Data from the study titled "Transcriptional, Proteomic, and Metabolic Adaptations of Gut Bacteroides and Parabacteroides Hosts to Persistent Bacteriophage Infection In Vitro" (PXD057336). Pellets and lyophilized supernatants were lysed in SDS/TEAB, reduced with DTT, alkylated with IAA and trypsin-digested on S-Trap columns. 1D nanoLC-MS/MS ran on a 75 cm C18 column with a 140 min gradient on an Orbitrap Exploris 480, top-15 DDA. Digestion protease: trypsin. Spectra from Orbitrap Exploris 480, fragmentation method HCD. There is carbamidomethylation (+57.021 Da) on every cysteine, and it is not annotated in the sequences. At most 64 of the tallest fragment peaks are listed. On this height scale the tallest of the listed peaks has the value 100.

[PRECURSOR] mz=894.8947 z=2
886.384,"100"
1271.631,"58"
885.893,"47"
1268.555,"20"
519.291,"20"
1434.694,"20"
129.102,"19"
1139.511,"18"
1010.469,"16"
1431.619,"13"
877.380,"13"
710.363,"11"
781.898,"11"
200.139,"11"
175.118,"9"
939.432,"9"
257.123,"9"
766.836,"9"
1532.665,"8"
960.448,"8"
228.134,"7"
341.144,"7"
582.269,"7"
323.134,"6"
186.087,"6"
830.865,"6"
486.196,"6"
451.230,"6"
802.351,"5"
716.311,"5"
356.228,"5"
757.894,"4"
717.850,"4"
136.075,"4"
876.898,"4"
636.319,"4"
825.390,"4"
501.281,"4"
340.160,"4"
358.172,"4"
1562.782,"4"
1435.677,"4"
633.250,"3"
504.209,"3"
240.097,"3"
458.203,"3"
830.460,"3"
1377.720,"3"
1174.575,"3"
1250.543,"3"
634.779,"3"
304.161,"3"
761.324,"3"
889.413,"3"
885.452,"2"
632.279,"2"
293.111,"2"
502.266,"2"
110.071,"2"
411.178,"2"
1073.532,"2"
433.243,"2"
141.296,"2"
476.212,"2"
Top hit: QGATYEEANDKMFER
Probability correct: 0.99
Close rivals: none close
Elemental formula: C75H113N21O28S
Calculated mass: 1787.7785 Da
Explained intensity: 58%
Precursor neutral mass: 1787.775 Da
Fragment annotation:
* 136.075 = imm Y
* 175.118 = y1
* 186.087 = b2
* 240.097 = b3-NH3
* 257.123 = b3
* 293.111 = int YE
* 304.161 = y2
* 340.160 = b4-H2O
* 341.144 = b4-NH3
* 358.172 = b4
* 451.230 = y3
* 504.209 = b5-NH3
* 582.269 = y4
* 633.250 = b6-NH3
* 634.779 = y10++
* 710.363 = y5
* 716.311 = y11++
* 766.836 = y12++
* 802.351 = y13++
* 825.390 = y6
* 830.865 = y14++
* 885.893 = precursor-H2O++
* 886.384 = precursor-NH3++
* 939.432 = y7
* 1010.469 = y8
* 1139.511 = y9
* 1250.543 = y10-H2O
* 1268.555 = y10
* 1431.619 = y11
* 1532.665 = y12
Probable co-eluting peptide: NIKYPTIAQENGTQGR/2 at m/z 895.46, with b2 228.134, b3 356.228, b4 519.291, y8 889.413, y9 960.448, y10 1073.532, y11 1174.575, y12 1271.631, y13 1434.694, y14 1562.782